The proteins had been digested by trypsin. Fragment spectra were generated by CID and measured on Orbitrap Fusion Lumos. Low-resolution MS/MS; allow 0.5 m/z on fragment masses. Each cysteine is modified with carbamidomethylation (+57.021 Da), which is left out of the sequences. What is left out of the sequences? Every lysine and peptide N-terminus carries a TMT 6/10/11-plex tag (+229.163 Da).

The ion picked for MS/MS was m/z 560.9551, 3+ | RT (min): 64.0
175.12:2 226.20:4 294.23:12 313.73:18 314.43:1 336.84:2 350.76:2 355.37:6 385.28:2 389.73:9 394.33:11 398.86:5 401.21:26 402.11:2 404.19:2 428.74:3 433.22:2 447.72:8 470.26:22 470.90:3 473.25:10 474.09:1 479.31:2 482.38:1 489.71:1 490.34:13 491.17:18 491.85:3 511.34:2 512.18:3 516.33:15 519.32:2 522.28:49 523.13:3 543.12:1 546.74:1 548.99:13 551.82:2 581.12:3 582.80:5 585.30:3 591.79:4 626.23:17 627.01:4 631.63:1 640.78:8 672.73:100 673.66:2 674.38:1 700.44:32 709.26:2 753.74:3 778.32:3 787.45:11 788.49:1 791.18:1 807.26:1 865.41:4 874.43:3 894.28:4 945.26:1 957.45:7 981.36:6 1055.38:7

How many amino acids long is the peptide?
Number of residues: 12.

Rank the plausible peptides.
FLPISST[Phospho]PQPER
Probability correct: 98%
Other possibilities: none found

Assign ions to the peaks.
294.23 [b(3)^2], 313.73 [y(5)^2], 355.37 [y(6)-98^2], 394.33 [b(5)^2], 398.86 [y(7)-98^2], 401.21 [y(3)], 402.11 [y(3) isotope], 428.74 [b(6)-18^2], 447.72 [y(7)^2], 473.25 [b(2)-17], 474.09 [b(2)-17 isotope], 479.31 [b(7)-98^2], 490.34 [b(2)], 491.17 [y(8)^2], 512.18 [y(4)-17], 519.32 [b(7)-18^2], 591.79 [b(9)-98^2], 626.23 [y(5)], 640.78 [b(9)^2], 700.44 [b(4)], 787.45 [b(5)], 788.49 [b(5) isotope], 807.26 [y(6)], 874.43 [b(6)], 894.28 [y(7)], 957.45 [b(7)-98], 981.36 [y(8)], 1055.38 [b(7)]

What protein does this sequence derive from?
Protein spire homolog 1 (SPIRE1, Q08AE8), residues 503 to 514.

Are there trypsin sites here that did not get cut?
It has none.